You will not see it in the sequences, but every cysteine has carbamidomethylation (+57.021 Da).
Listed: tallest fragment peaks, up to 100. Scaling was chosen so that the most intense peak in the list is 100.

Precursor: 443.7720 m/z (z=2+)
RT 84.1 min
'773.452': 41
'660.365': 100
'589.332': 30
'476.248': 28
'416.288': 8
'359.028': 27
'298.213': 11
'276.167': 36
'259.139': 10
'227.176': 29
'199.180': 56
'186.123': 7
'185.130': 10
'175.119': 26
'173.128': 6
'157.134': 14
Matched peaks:
175.119: y1
276.167: y2
476.248: y4
589.332: y5
660.365: y6
773.452: y7
227.176: b2
298.213: b3
259.139: y2-NH3
199.180: a2
157.134: int LA-CO
185.130: int LA
Interpretation: ILALAETR
Match probability: 99%
PTMs: none; Matched intensity: 89%; Bond coverage: 6 of 7; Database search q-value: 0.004; Neutral mass: 885.529 Da

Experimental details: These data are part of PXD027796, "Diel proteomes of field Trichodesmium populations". Recorded for this sample: organism: Trichodesmium; material: colonies of mixed morphology; setting: open ocean surface, subtropical Atlantic; extract: SDS protein extract, tryptic digest. Cleavage enzyme: trypsin. Instrument used: Q Exactive HF.